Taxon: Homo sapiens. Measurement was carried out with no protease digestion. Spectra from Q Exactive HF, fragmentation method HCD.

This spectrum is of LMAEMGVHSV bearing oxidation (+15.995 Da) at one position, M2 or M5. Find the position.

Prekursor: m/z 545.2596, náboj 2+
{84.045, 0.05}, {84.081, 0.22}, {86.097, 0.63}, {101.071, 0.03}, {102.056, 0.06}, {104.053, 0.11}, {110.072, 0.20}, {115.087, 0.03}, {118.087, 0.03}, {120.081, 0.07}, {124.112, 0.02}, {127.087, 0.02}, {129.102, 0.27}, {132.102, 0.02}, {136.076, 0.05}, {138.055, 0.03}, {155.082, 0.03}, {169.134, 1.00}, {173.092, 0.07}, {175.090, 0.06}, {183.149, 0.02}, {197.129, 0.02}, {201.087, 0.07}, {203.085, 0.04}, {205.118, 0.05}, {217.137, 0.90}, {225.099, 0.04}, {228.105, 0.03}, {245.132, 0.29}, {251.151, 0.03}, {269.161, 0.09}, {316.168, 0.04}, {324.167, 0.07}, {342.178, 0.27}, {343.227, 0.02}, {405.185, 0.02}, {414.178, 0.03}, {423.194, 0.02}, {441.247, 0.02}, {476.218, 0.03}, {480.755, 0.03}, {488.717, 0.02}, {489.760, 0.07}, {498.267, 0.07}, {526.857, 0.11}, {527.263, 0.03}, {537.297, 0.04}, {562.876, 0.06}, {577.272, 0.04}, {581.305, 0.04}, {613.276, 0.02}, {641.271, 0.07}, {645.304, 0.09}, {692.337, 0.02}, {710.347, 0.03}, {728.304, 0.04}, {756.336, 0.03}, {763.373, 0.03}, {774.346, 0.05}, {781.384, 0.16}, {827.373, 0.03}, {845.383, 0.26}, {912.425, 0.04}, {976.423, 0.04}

The location is M5: LMAEM[Oxidation]GVHSV. b2 at 245.132, y6 at 645.304 and y8 at 845.383: consistent with M5, not with M2.

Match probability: 0.99
Peak labels: 217.137 (a2); 86.097 (imm. L/I); 245.132 (b2); 342.178 (y3); 845.383 (y8); 110.072 (imm. H); 781.384 (y8-64); 104.053 (imm. M); 645.304 (y6); 324.167 (y3-18); 498.267 (y5); 201.087 (internal AE); 173.092 (internal AE-28); 102.056 (imm. E); 175.090 (internal MA-28); 774.346 (y7); 205.118 (y2); 84.045 (imm. E-18); 976.423 (y9); 203.085 (internal MA); 225.099 (internal HS); 581.305 (y6-64); 316.168 (b3); 912.425 (y9-64); 827.373 (y8-18); 710.347 (y7-64); 756.336 (y7-18); 118.087 (y1); 488.717 (y9^2); 423.194 (y8^2); 441.247 (y4)